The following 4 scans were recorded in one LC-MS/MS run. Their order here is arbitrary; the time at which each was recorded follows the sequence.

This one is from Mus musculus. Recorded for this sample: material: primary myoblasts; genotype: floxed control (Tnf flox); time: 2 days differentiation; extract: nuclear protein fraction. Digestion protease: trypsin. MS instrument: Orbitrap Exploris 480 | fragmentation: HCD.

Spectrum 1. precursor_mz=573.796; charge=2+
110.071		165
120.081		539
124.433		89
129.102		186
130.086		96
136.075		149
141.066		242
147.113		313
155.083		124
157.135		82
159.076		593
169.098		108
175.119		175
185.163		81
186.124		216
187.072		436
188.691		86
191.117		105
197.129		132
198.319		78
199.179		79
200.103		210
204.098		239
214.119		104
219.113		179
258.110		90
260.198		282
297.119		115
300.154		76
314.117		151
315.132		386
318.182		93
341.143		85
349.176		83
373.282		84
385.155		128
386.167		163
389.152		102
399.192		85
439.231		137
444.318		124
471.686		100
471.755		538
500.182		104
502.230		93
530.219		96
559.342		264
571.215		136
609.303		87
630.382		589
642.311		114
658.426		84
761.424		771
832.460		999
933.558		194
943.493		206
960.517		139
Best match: N[Deamidated]AQAMADALLK [very likely, 95%]
Fragment ions: y8 = 832.460; y7 = 761.424; a2 = 159.076; y6 = 630.382; y9-18^2+ = 471.755; b2 = 187.072; b3 = 315.132; y1 = 147.113; y2 = 260.198; y5 = 559.342; int AQ = 200.103; y9-17 = 943.493; y1-18 = 129.102; b4 = 386.167; y9 = 960.517; b6-17 = 571.215; y4 = 444.318; b3-18 = 297.119; b5-17 = 500.182; int AMAD = 389.152; y1-17 = 130.086; int ADA = 258.110; y3 = 373.282; int DAL = 300.154
Elution time: 71.3 minutes

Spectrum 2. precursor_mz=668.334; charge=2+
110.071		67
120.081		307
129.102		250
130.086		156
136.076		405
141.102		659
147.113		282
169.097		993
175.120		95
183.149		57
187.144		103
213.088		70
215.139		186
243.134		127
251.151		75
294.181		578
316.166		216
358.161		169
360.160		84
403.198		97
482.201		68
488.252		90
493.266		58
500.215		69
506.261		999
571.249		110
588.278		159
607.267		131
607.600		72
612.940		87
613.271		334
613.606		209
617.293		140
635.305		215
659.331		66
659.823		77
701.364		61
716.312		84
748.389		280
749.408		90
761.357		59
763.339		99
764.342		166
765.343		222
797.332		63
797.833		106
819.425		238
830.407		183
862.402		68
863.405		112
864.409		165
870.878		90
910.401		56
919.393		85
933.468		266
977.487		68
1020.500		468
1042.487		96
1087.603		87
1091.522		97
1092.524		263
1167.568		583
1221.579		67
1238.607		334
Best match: PAFSNALEPDFK [near certain, 99%]
Fragment ions: y4 = 506.261; b2 = 169.097; a2 = 141.102; y10 = 1167.568; y2 = 294.181; y9 = 1020.500; y11 = 1238.607; Imm-F = 120.081; y1 = 147.113; y6 = 748.389; y8 = 933.468; y1-18 = 129.102; y7 = 819.425; b3 = 316.166; y5 = 635.305; int LE-28 = 215.139; b8 = 830.407; b6 = 588.278; y1-17 = 130.086; y5-18 = 617.293; int LE = 243.134; b6-17 = 571.249; b4 = 403.198; b10 = 1042.487; y4-18 = 488.252; precursor-17^2+ = 659.823; int PD = 213.088; b5-17 = 500.215; y11-17 = 1221.579; precursor-18^2+ = 659.331; b7 = 701.364
Elution time: 55.3 minutes

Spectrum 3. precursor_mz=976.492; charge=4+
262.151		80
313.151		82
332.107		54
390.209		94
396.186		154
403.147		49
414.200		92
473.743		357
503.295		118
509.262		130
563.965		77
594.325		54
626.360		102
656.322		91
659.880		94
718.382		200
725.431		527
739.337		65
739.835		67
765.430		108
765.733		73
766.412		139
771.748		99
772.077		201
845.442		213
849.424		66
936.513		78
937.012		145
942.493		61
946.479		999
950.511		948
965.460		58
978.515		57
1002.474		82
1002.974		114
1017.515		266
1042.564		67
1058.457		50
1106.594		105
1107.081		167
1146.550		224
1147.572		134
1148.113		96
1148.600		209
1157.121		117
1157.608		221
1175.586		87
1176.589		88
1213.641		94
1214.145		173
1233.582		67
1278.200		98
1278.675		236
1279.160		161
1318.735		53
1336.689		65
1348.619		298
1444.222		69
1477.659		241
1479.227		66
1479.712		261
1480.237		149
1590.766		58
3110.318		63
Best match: RVEIQVPKPAEAPNC[Carbamidomethyl]PLPSQTLEN[Deamidated]SEAPMSQLQSR [near certain, 98%]
Fragment ions: y8 = 946.479; b17^2+ = 950.511; b6 = 725.431; y8^2+ = 473.743; y12 = 1348.619; y9 = 1017.515; y13 = 1477.659; y10 = 1146.550; b15^2+ = 845.442; b21-17^2+ = 1148.600; b21^3+ 13C = 772.077; y6 = 718.382; b22^2+ 13C = 1214.145; y9^2+ = 509.262; y4 = 503.295; b21^2+ = 1157.121; y18^2+ 13C = 1002.974; b14^2+ = 765.430; b20^2+ = 1106.594; b5 = 626.360; b21^3+ = 771.748; b21-18^2+ = 1148.113; b22^2+ = 1213.641; b12^2+ = 659.880; y3 = 390.209; int PSQT = 414.200; int PSQTLE = 656.322; y18^2+ = 1002.474; int PSQ = 313.151; y2 = 262.151; b15^3+ = 563.965; y13^2+ 13C = 739.835; b19^2+ = 1042.564; y11 = 1233.582; y7 = 849.424; b27^2+ = 1479.227; y13^2+ = 739.337; y14 = 1590.766; int PKPAEA = 594.325; int EN[Deamidated]S = 332.107; b12 = 1318.735; int N[Deamidated]SEA = 403.147
Elution time: 62.2 minutes

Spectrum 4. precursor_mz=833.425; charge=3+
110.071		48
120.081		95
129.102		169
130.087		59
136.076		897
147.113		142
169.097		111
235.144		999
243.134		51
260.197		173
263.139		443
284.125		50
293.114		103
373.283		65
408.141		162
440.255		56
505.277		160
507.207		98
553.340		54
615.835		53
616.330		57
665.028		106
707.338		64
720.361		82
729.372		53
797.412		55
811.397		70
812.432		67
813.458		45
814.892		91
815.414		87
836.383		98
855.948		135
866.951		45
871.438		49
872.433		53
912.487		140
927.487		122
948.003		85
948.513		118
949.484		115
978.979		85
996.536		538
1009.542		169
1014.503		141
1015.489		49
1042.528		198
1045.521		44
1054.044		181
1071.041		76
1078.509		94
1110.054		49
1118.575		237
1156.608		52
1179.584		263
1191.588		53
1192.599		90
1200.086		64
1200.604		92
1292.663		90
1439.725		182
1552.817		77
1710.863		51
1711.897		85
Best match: VYEDPALSAIFLHN[Deamidated]NYNYILK [very likely, 90%]; or VYEDPALSAIFLHNN[Deamidated]YNYILK [long shot, 5%]
Fragment ions for the first candidate: a2 = 235.144; Imm-Y = 136.076; y17^2+ = 996.536; b2 = 263.139; y9 = 1179.584; y19^2+ = 1118.575; y8 = 1042.528; y11 = 1439.725; y18^2+ = 1054.044; y2 = 260.197; y1-18 = 129.102; int YED = 408.141; y1 = 147.113; y15^2+ = 912.487; y14^2+ = 855.948; y7 = 927.487; y16^2+ 13C = 948.513; int PA = 169.097; int YE = 293.114; b4 = 507.207; Imm-F = 120.081; y10 = 1292.663; y16^2+ = 948.003; y11^2+ = 720.361; y12 = 1552.817; y13^2+ = 812.432; y3 = 373.283; y20^2+ = 1200.086; y1-17 = 130.087; y20-17^2+ = 1191.588; y14 = 1710.863; int DPA = 284.125; y19-17^2+ = 1110.054; Imm-H = 110.071; y6 = 813.458; y18-17^2+ = 1045.521
Elution time: 85.3 minutes